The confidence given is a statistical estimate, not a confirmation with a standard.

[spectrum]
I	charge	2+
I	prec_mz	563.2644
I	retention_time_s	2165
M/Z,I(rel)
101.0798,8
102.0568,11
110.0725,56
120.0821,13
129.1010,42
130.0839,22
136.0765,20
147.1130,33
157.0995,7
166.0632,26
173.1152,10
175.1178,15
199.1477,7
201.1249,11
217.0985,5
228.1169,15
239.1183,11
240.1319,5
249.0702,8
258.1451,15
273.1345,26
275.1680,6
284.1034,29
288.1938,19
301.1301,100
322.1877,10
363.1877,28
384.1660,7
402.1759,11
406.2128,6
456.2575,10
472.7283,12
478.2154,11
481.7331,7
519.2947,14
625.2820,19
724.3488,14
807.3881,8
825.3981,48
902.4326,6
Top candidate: YHTVFDSEK (99%)
Modifications: none
Molecular formula: C51H72N12O17
Calculated monoisotopic mass: 1124.5138 Da
Backbone bonds with an ion: 7 of 8
Measured neutral mass: 1124.514 Da
Residues whose order the peaks leave open: S7-E8
Assigned peaks: 110.0725 immonium H | 120.0821 immonium F | 129.1010 y1-H2O | 130.0839 y1-NH3 | 136.0765 immonium Y | 147.1130 y1 | 201.1249 internal TV | 258.1451 y2-H2O | 273.1345 a2 | 301.1301 b2 | 363.1877 y3 | 384.1660 b3-H2O | 402.1759 b3 | 472.7283 y8-H2O++ | 478.2154 y4 | 481.7331 y8++ | 625.2820 y5 | 724.3488 y6 | 807.3881 y7-H2O | 825.3981 y7

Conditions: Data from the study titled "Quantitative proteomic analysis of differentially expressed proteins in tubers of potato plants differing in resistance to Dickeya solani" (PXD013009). Species: Solanum tuberosum. The study compares tuber proteomes of potato cultivars and diploid Solanum hybrid clones that are highly resistant or susceptible to the soft-rot bacterium Dickeya solani. Tubers were wounded and inoculated with bacteria, mock-inoculated with water, or left intact, and sampled 8 hours later for label-free proteomics. Sample conditions: material: tuber tissue. Proteolytic enzyme: trypsin. The measurements were made on Q Exactive.